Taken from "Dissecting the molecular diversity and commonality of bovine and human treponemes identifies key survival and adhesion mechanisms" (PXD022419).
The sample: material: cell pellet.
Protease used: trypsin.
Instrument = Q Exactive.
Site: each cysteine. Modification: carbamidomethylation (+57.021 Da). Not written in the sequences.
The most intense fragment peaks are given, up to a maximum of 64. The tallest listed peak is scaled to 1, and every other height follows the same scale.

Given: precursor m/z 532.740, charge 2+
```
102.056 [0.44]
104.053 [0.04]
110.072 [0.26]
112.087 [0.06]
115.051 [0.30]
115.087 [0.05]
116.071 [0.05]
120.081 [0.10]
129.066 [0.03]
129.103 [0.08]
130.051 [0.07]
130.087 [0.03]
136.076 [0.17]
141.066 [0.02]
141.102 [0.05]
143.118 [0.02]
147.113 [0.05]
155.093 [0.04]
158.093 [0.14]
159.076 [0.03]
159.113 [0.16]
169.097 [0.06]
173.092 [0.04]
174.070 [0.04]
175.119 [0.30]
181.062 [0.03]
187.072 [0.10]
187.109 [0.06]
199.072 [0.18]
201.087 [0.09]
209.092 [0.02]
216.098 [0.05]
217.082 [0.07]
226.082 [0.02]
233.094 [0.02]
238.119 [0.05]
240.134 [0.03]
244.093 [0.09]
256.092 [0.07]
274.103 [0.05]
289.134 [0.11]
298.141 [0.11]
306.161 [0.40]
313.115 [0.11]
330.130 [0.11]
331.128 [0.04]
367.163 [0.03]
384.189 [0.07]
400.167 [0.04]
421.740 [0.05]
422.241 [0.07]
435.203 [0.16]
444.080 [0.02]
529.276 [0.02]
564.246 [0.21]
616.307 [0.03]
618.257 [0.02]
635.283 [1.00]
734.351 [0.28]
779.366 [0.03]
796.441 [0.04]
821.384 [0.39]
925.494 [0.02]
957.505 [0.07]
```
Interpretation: GGESVAEEMR
Confidence: 0.99
Mods: none
Theoretical neutral mass: 1063.4604 Da
Backbone bonds with an ion: 8 of 9
Precursor neutral mass: 1063.465 Da
Order not shown by the fragments: none
Peak annotations:
635.28 → y5
102.06 → imm(E)
306.16 → y2
821.38 → y7
115.05 → b2
175.12 → y1
734.35 → y6
564.25 → y4
199.07 → internal ES-H2O
435.20 → y3
159.11 → internal SV-CO
158.09 → y1-NH3
330.13 → internal AEE
313.12 → b4-H2O
289.13 → y2-NH3
187.07 → internal GE
201.09 → internal AE
244.09 → b3
217.08 → internal ES
256.09 → internal GES-H2O
187.11 → internal SV
112.09 → imm(R-NH3)
169.10 → internal SV-H2O
274.10 → internal GES
216.10 → a3
104.05 → imm(M)
173.09 → internal AE-CO
331.13 → b4
159.08 → internal GE-CO
618.26 → y5-NH3
226.08 → b3-H2O